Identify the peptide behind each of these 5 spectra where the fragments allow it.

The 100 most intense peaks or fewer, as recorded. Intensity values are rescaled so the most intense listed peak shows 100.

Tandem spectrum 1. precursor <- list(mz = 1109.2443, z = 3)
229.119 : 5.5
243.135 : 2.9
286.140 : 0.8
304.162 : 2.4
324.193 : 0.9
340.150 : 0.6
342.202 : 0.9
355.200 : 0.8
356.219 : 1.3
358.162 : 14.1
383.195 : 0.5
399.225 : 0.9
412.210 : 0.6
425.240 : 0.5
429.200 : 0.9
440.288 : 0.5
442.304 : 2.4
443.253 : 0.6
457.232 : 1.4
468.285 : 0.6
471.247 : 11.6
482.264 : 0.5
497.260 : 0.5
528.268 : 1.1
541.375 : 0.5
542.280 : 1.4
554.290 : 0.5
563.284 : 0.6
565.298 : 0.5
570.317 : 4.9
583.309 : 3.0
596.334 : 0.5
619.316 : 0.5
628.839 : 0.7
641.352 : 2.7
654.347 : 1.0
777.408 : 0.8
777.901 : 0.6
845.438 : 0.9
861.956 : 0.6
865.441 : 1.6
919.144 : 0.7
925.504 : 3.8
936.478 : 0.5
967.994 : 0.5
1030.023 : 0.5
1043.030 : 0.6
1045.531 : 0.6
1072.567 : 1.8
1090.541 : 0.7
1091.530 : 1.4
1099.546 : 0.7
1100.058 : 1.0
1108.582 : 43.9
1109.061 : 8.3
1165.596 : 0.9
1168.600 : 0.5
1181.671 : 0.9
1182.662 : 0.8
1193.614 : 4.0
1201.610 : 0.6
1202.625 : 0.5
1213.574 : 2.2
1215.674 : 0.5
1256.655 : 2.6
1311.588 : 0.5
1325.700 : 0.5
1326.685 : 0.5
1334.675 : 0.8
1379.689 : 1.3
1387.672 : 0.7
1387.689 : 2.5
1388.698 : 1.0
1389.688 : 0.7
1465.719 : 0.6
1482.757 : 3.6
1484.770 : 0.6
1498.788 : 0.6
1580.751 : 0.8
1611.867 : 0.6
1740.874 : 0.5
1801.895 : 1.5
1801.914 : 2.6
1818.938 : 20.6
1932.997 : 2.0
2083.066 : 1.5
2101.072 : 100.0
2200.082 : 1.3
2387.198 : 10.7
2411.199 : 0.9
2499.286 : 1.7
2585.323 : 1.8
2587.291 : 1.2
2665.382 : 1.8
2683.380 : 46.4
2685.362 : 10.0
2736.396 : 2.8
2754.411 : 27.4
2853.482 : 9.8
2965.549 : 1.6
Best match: DLELVAPSIGIDPANPPAAPEAPSRPTTLEER isolated at M+2
Match confidence: 0.90
Next best: none close
Chemical formula: C145H235N39O50
Calculated mass: 3322.7045 Da
Cleavages seen: 15 of 31
Peak annotations:
304.162: y2
845.438: y7
1256.655: y11
628.839: y11^2+
1482.757: y13
777.408: y14^2+
1818.938: y17
1932.997: y18
2101.072: y20
1193.614: y23^2+
2499.286: y24
2683.380: y26
2754.411: y27
2853.482: y28
229.119: b2
358.162: b3
471.247: b4
570.317: b5
641.352: b6
1168.600: y10-17
1801.914: y17-17
2083.066: y20-18
1099.546: y21-18^2+
2665.382: y26-18
2736.396: y27-18
340.150: b3-18
443.253: a4
1108.582: parent^3+
243.135: int. LE
286.140: int. GID
324.193: int. ELV-18
342.202: int. ELV
355.200: int. VAPS
356.219: int. LEL
383.195: int. GIDP
399.225: int. IGID
468.285: int. PSIGI
542.280: int. PTTLE
563.284: int. PPAAPE
583.309: int. PSIGID

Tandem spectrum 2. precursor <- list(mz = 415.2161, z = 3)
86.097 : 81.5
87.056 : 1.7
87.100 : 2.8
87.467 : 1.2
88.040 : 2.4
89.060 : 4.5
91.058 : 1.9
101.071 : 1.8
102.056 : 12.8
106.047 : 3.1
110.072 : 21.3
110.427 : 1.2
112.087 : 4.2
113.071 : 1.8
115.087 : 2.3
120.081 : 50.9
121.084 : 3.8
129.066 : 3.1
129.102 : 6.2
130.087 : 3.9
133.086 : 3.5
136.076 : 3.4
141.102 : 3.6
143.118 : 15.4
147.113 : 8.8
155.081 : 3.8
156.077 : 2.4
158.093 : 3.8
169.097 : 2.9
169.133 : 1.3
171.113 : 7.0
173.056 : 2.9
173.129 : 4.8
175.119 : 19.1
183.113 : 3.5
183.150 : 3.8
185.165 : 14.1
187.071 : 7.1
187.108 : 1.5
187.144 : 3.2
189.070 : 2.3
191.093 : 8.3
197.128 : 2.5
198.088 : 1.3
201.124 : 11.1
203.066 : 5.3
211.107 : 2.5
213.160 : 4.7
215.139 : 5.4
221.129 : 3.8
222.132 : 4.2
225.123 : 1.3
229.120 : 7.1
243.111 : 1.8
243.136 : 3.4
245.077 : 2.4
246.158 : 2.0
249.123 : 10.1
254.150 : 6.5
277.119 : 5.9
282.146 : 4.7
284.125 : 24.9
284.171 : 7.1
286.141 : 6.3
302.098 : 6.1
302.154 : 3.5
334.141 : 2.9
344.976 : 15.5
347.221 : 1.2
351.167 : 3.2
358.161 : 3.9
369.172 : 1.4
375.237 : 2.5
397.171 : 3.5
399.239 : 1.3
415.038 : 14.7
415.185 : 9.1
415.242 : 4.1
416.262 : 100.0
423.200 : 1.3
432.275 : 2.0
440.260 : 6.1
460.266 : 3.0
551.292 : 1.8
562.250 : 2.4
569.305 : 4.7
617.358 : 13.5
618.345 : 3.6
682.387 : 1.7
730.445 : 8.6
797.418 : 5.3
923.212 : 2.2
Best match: FEGIDIEGVHK
Match confidence: 0.95
Next best: none close
Chemical formula: C56H86N14O18
Calculated mass: 1242.6245 Da
Mass error: +1.6 ppm
Cleavages seen: 8 of 10
Peak annotations:
147.113: y1
284.171: y2
440.260: y4
569.305: y5
682.387: y6
797.418: y7
277.119: b2
334.141: b3
562.250: b5
129.102: y1-18
130.087: y1-17
551.292: y5-18
249.123: a2
286.141: int. GID
358.161: int. DIE
415.185: int. EGID
423.200: int. EGVH
86.097: L/I immonium
88.040: D immonium
102.056: E immonium
110.072: H immonium
120.081: F immonium
87.100: L/I immonium isotope
121.084: F immonium isotope

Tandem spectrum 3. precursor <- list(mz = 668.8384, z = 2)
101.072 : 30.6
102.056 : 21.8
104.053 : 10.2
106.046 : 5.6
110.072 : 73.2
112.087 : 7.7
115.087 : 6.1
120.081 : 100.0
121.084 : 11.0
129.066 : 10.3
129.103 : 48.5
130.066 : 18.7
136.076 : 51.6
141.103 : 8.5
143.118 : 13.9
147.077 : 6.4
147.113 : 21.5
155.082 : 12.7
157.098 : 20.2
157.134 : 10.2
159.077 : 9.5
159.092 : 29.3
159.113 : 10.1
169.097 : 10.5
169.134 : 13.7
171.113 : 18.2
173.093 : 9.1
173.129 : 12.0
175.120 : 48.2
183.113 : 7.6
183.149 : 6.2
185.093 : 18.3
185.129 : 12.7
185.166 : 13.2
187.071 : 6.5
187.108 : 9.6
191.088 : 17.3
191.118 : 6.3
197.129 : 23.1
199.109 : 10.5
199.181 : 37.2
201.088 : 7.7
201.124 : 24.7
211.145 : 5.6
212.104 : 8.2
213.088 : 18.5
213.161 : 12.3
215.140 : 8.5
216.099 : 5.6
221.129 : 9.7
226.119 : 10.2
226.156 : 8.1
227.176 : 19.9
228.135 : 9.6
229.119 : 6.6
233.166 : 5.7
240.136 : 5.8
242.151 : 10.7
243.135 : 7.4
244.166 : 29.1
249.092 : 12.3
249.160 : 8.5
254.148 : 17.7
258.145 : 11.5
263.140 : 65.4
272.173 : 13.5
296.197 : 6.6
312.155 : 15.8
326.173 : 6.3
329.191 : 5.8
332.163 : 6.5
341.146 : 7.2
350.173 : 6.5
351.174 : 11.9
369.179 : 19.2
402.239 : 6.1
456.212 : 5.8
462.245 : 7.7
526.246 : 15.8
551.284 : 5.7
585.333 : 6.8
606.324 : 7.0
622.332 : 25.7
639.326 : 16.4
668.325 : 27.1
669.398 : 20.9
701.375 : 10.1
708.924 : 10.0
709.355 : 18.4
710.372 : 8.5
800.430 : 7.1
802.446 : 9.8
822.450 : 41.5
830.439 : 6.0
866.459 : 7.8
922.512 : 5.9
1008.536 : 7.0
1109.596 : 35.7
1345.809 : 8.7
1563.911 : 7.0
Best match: GVDPTNLLGM(+15.99)FR isolated at M+1
Match confidence: 0.55
Next best: none close
Peak annotations:
175.120: y1
526.246: y4
639.326: y5
866.459: y7
157.098: b2
369.179: b4
462.245: y4-64
129.103: a2
104.053: M immonium
112.087: R-17 immonium
120.081: F immonium
121.084: F immonium isotope

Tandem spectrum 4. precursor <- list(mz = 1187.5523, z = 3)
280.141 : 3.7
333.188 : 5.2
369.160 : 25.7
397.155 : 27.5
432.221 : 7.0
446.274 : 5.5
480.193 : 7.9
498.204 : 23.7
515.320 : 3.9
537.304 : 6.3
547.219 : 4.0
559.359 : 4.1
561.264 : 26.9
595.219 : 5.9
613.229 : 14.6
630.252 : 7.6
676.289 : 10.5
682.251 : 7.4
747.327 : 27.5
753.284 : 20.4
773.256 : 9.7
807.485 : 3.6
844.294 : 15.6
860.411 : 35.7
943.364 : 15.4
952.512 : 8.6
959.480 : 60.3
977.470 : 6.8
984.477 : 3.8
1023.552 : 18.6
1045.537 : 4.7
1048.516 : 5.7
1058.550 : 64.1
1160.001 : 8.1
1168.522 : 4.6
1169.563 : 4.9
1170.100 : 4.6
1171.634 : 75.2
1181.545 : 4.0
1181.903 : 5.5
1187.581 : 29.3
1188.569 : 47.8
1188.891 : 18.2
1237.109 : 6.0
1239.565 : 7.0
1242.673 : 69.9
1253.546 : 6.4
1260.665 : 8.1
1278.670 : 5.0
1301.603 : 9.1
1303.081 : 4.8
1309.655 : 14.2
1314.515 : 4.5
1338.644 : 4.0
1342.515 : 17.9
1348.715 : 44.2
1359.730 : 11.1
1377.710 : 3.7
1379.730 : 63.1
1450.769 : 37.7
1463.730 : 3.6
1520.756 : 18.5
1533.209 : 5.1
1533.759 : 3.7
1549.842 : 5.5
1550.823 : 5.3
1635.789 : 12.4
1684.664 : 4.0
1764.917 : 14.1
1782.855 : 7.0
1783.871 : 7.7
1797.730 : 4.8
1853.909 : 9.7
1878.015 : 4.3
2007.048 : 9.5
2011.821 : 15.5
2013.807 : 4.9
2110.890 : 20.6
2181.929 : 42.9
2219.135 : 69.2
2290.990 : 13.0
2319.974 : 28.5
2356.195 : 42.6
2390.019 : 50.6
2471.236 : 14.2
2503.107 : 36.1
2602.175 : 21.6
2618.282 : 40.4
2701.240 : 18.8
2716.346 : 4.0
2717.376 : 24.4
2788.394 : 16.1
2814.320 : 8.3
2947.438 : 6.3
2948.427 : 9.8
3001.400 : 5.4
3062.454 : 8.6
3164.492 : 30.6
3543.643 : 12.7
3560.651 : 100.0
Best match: C(+39.99)PGVTDC(+57.02)AVFDHPDELSGAVAHALVVLADEAADR
Match confidence: 0.70
Next best: none close
Peak annotations:
432.221: y4
561.264: y5
676.289: y6
747.327: y7
860.411: y8
959.480: y9
1058.550: y10
1171.634: y11
1242.673: y12
1379.730: y13
1450.769: y14
1549.842: y15
1764.917: y18
1878.015: y19
2007.048: y20
2219.135: y22
2356.195: y23
2471.236: y24
2618.282: y25
1309.655: y25^2+
2717.376: y26
2788.394: y27
3164.492: y30
397.155: b4
498.204: b5
613.229: b6
773.256: b7
844.294: b8
943.364: b9
1342.515: b12
2011.821: b19
2110.890: b20
2181.929: b21
1160.001: b22^2+
2390.019: b23
2503.107: b24
2602.175: b25
2701.240: b26
2814.320: b27
480.193: b5-18
595.219: b6-18
369.160: a4
1181.545: parent-18^3+
3560.651: parent
280.141: int. AHA
630.252: int. PGVTDC(+57.02)

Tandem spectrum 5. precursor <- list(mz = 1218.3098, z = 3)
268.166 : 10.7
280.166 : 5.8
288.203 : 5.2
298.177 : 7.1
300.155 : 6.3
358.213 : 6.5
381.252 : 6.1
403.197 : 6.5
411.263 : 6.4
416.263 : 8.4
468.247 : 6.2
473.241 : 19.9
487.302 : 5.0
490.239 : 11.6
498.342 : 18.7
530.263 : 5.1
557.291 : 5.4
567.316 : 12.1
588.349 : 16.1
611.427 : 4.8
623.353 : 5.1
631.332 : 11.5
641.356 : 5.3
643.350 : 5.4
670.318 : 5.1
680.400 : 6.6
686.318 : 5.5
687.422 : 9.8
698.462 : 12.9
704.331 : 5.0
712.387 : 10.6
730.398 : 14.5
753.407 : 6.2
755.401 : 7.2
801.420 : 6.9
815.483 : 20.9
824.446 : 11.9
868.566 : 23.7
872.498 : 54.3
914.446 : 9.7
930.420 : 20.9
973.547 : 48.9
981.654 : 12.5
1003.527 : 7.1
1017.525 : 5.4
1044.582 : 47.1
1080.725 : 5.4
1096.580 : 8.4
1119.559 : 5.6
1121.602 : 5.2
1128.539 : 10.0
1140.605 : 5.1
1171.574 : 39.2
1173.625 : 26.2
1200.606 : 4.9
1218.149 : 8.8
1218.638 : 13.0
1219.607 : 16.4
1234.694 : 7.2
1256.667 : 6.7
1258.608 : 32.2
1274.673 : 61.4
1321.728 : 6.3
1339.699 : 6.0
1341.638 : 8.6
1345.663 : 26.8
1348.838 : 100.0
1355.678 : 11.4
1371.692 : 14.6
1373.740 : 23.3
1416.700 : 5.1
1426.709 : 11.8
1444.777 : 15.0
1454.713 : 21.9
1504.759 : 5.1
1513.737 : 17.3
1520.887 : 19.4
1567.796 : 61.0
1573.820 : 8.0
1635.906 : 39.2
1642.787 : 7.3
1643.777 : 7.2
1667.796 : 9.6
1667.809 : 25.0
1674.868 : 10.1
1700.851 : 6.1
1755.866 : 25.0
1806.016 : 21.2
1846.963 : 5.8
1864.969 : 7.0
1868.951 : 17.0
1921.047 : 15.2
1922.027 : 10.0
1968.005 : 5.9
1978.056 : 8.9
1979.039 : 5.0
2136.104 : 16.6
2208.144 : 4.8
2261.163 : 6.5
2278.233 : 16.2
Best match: MDSPTVLAAGNHFILPSLLTEAVTEATGGAVTAGAIR isolated at M+1
Match confidence: 0.99
Next best: none close
Chemical formula: C160H263N43O52S
Calculated mass: 3650.8978 Da
Cleavages seen: 19 of 36
Peak annotations:
288.203: y2
416.263: y4
487.302: y5
588.349: y6
687.422: y7
815.483: y9
872.498: y10
973.547: y11
1044.582: y12
1173.625: y13
1274.673: y14
1373.740: y15
1444.777: y16
1573.820: y17
1674.868: y18
1341.638: b13
1454.713: b14
1567.796: b15
1864.969: b18
1978.056: b19
2208.144: b21
1256.667: y14-18
1846.963: b18-18
2261.163: b22-18
280.166: int. PTV-18
298.177: int. PTV
300.155: int. EAV
411.263: int. PTVL
641.356: int. PSLLTE

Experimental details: The sample under study is from Streptomyces rimosus subsp. rimosus. Protein cleavage by trypsin. The data come from Q Exactive HF. Peaks come from MaxQuant's processed lists, in which most multiply charged fragments are given as 1+.